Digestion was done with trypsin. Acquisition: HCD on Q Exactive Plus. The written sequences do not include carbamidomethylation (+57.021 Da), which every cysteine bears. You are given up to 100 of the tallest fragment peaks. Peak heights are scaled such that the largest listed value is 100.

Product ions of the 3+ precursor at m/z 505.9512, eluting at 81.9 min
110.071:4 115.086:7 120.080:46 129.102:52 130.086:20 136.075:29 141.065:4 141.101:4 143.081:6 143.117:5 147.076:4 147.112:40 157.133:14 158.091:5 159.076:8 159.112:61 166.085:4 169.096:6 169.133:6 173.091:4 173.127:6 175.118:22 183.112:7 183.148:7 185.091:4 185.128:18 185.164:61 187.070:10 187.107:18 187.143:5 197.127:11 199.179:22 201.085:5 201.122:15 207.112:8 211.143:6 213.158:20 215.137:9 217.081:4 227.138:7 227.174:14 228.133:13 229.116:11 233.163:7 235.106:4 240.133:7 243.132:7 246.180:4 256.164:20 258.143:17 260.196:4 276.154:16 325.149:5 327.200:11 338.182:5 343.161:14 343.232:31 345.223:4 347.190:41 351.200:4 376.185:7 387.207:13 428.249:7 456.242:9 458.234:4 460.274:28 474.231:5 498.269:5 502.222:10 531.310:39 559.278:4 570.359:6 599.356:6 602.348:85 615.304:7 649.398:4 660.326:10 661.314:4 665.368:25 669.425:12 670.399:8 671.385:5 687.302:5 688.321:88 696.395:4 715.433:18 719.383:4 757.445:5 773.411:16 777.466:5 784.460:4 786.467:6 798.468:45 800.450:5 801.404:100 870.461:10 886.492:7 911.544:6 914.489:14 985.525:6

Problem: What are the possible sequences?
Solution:
* SVN[+0.9840]RTELIAAIAEK (0.99)

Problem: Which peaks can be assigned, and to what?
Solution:
147.112  y1
276.154  y2
347.190  y3
460.274  y4
531.310  y5
602.348  y6
715.433  y7
665.368  y12(2+)
187.107  b2
458.234  b4
559.278  b5
688.321  b6
801.404  b7
914.489  b8
985.525  b9
129.102  y1-18
130.086  y1-17
258.143  y2-18
169.096  b2-18
159.112  a2
660.326  a6
773.411  a7
886.492  a8
115.086  AA-28 internal
143.081  AA internal
157.133  IA-28 internal
173.091  AE-28 internal
185.128  IA internal
199.179  LI-28 internal
201.085  AE internal
215.137  EL-28 internal
227.174  LI internal
243.132  EL internal
256.164  IAA internal
327.200  AAIA internal
502.222  N[+0.9840]RTE internal

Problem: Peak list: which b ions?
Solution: b2, b4, b5, b6, b7, b8 and b9.

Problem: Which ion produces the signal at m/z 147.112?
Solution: m/z 147.112 is labelled y1, which refers to the last residue (K), charge 1+.